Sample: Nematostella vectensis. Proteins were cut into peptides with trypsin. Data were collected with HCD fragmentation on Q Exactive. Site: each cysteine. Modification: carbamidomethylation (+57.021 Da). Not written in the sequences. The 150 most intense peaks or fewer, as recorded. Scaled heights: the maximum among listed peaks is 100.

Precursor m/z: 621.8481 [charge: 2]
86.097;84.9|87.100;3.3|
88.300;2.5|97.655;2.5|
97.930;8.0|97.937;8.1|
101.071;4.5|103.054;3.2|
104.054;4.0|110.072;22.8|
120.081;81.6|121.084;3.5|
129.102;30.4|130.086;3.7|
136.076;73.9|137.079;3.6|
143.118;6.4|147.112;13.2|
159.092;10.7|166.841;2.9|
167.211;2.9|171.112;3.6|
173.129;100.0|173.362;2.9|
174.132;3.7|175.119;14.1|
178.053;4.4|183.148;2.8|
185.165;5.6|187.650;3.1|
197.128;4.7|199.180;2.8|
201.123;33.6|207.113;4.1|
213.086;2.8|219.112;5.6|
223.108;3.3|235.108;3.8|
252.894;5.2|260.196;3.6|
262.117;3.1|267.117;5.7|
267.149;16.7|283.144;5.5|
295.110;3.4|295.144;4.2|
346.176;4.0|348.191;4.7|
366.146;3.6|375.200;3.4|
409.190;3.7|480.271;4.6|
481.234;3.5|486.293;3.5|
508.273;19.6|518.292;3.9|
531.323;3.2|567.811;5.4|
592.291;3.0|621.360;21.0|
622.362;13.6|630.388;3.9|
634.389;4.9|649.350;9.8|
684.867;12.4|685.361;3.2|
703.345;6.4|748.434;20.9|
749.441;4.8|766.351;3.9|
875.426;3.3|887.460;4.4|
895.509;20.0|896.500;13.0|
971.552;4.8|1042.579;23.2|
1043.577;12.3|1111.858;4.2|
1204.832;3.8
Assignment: SIFFNFQVLK
Reliability: very high
Modified residues: none
Chemical formula: C62H91N13O14
Error: +0.6 ppm
Explained intensity: 55%
Backbone bonds with an ion: 6 of 9
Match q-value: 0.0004
Protein: Uncharacterized protein (NEMVEDRAFT_v1g248083, A7SYH4)
Precursor neutral mass: 1241.682 Da
Order not fixed by the main ion series: S1-I2, F6-V8
Marked peaks: 147.11 (y1), 260.20 (y2), 634.39 (y5), 748.43 (y6), 895.51 (y7), 1042.58 (y8), 201.12 (b2), 348.19 (b3), 129.10 (y1-H2O), 130.09 (y1-NH3), 173.13 (a2), 262.12 (int FN), 267.15 (int FF-CO), 295.14 (int FF), 375.20 (int FQV), 86.10 (imm L/I), 101.07 (imm Q), 120.08 (imm F), 87.10 (imm L/I iso1), 121.08 (imm F iso1), 174.13 (a2 iso1), 749.44 (y6 iso1), 1043.58 (y8 iso1)